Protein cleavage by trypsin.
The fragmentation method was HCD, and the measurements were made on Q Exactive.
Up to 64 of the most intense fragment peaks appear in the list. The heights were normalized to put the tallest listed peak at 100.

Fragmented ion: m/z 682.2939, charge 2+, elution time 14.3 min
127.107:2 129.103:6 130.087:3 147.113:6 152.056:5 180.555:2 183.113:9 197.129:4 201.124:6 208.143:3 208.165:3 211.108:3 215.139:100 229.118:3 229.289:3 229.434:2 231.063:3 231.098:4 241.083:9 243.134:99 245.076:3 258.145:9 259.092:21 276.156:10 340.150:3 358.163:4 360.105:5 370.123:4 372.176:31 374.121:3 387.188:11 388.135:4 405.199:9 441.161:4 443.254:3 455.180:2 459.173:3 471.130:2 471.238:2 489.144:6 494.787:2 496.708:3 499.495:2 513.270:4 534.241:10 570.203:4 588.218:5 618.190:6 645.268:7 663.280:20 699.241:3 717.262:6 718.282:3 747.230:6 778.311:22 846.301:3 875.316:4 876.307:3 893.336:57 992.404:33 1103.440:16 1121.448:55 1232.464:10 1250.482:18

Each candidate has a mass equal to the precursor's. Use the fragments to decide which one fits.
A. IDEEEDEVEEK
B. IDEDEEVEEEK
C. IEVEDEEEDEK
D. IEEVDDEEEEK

D - IEEVDDEEEEK.

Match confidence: 99%
Identified fragments: 147.113 [y1] | 276.156 [y2] | 405.199 [y3] | 534.241 [y4] | 663.280 [y5] | 778.311 [y6] | 893.336 [y7] | 992.404 [y8] | 496.708 [y8^2+] | 1121.448 [y9] | 1250.482 [y10] | 243.134 [b2] | 372.176 [b3] | 471.238 [b4] | 129.103 [y1-H2O] | 130.087 [y1-NH3] | 258.145 [y2-H2O] | 387.188 [y3-H2O] | 645.268 [y5-H2O] | 875.316 [y7-H2O] | 876.307 [y7-NH3] | 1103.440 [y9-H2O] | 215.139 [a2] | 201.124 [internal-EV-CO] | 211.108 [internal-EV-H2O] | 229.118 [internal-EV] | 231.063 [internal-DD] | 231.098 [internal-EE-CO] | 241.083 [internal-EE-H2O] | 245.076 [internal-DE] | 259.092 [internal-EE] | 340.150 [internal-EEV-H2O] | 358.163 [internal-EEV] | 360.105 [internal-DDE] | 370.123 [internal-EEE-H2O] | 374.121 [internal-DEE] | 388.135 [internal-EEE] | 459.173 [internal-EVDD] | 489.144 [internal-DDEE]